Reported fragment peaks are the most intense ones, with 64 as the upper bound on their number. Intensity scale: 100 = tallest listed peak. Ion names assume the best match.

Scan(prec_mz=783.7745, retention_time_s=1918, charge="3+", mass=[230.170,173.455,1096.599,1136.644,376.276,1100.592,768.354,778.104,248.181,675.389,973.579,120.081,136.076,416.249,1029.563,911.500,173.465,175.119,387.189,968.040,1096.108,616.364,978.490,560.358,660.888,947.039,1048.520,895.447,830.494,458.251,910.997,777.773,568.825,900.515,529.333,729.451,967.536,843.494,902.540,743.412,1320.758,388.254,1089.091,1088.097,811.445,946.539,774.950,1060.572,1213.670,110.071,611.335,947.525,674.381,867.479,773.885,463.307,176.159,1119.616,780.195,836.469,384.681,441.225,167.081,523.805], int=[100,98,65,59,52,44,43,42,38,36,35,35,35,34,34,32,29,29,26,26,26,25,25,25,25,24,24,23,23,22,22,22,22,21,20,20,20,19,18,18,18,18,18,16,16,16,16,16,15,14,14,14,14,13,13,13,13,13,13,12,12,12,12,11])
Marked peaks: whole tag (230.17); y7 (1136.64); b8 (1100.59); precursor-NH3^3 (778.10); y6 (973.58); immonium Y (136.08); b1 (416.25); b7 (1029.56); y14^2 iso1 (911.50); y1 (175.12); y15^2 iso1 (968.04); b3 (616.36); y9^2 (660.89); b13^2 iso1 (947.04); y3 (458.25); y14^2 (911.00); precursor-H2O^3 (777.77); y7^2 (568.83); b6 (900.52); b2 (529.33); b4 (729.45); y15^2 (967.54); b5 (843.49); y5 (902.54); y9 (1320.76); a1 (388.25); b15^2 (1088.10); b13^2 (946.54); b9 (1213.67); y13^2 (867.48); y7-NH3 (1119.62); y3-NH3 (441.23)
Potential peptides:
* [TMT6plex]-WLSINGEAIYASK[TMT6plex]PWR 99%
Modifications: a TMT 6/10/11-plex tag on the N-terminus and a TMT 6/10/11-plex tag on K13 | Chemical formula: C105[13C]8H171N25[15N]2O27 | Matched intensity: 52% | Bond coverage: 13 of 15 | Protein match: Tissue alpha-L-fucosidase (FUCA1, P04066) | Precursor neutral mass: 2348.302 Da

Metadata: Taxon: Homo sapiens. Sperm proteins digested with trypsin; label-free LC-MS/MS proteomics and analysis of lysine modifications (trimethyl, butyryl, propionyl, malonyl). The peptides come from proteins digested with trypsin. The instrument in this experiment was Orbitrap Fusion; ions were fragmented by HCD.